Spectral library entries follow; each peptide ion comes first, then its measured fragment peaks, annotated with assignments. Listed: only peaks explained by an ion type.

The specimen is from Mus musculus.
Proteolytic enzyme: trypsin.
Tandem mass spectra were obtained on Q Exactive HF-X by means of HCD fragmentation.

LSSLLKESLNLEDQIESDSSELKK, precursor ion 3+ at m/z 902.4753
201.124 23 b2
228.134 19 LN internal
244.093 15 DQ internal
270.144 20 b3-H2O
357.175 7 NLE internal
373.243 8 a4
383.228 8 b4-H2O
388.289 8 y3
401.240 10 b4
458.265 6 LKES internal
496.313 5 b5-H2O
514.320 8 b5
543.311 12 b10++
599.859 7 b11++
623.812 13 y11-NH3++
691.409 18 y6
721.880 10 b13++
722.382 15 b13++ M+1
806.430 19 y7
893.461 52 y8
1004.493 20 y9-H2O
1022.501 100 y9
1085.631 23 b10
1096.547 17 y19++
1135.588 45 y10
1246.616 21 y11-NH3
1263.633 12 y11
1361.646 9 y12-NH3
1378.673 25 y12
1442.761 13 b13
1507.691 14 y13
1570.822 9 b14
Probability: 99%